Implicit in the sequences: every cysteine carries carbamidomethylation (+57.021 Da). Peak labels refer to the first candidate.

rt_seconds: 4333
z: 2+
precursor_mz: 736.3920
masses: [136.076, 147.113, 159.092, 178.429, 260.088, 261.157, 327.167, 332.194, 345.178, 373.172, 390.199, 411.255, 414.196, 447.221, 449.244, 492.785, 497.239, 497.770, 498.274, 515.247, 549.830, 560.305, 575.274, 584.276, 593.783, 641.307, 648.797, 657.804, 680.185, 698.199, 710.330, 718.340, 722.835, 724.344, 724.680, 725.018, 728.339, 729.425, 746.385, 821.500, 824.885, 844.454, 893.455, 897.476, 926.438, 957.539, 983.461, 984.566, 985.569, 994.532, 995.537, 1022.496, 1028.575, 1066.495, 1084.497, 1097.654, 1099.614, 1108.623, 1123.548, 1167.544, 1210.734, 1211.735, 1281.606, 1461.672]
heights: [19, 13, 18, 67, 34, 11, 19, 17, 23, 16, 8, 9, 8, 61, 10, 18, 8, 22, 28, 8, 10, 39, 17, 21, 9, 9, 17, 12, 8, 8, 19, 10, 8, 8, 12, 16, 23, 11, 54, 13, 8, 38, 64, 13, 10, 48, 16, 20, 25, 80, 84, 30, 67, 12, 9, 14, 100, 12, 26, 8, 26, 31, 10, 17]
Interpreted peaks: y_1 at 147.113, y_2 at 261.157, y_3 at 332.194, y_7 at 729.425, y_8 at 844.454, y_9 at 957.539, y_10 at 1028.575, y_11 at 1099.614, b_3 at 260.088, b_4 at 373.172, b_6 at 515.247, b_6-H2O at 497.239, a_4 at 345.178, int DLNA at 414.196
First choice: SDGIAALDLNAVANK
Confidence: 0.99
PTMs: none
Elemental formula: C62H106N18O23
Calculated mass: 1470.7678 Da
Backbone bonds with an ion: 9 of 14
Cleavage: one end was not made by the enzyme

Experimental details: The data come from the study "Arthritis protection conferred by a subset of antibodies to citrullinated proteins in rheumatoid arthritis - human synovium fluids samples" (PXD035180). The sample material stems from Homo sapiens. Sample conditions: material: synovial fluid, immunoprecipitated; clinical group: rheumatoid arthritis. enzyme=trypsin. MS2 spectra: HCD, acquired on Orbitrap Fusion Lumos.